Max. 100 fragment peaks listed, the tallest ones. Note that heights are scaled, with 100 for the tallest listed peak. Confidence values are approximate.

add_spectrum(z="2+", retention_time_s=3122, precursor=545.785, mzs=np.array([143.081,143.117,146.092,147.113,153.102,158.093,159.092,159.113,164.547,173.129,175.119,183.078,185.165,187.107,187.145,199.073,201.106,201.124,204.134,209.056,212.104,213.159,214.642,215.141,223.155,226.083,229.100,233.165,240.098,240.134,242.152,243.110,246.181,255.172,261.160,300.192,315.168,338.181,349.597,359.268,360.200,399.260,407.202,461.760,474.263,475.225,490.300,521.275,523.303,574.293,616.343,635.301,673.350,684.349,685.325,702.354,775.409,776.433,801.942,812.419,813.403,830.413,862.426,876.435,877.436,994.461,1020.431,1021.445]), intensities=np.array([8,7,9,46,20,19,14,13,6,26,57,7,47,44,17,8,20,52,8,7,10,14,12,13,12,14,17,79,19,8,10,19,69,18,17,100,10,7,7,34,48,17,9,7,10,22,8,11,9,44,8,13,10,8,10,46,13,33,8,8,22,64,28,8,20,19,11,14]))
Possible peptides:
  FLQQVDGQR | confident, 99%
PTMs: none; Chemical formula: C47H75N15O15; Share of listed intensity explained: 30%; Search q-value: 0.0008; From protein: Poly [ADP-ribose] polymerase (Parp14, F1LZ05); Neutral mass: 1089.555 Da
Peak assignments:
175.12,y1
360.20,y3
475.23,y4
574.29,y5
702.35,y6
830.41,y7
261.16,b2
616.34,b5
158.09,y1-NH3
684.35,y6-H2O
685.33,y6-NH3
407.20,y7-NH3^2
233.17,a2

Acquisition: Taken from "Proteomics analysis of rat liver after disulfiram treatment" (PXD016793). Organism(s): Rattus norvegicus. The sample: strain: Sprague-Dawley; material: liver; treatment: disulfiram; dose: 100 mg/kg body weight; medium: standard diet; time: 12 weeks. Protease for the digest: trypsin. For these measurements the instrument was Q Exactive and fragmentation was done by HCD.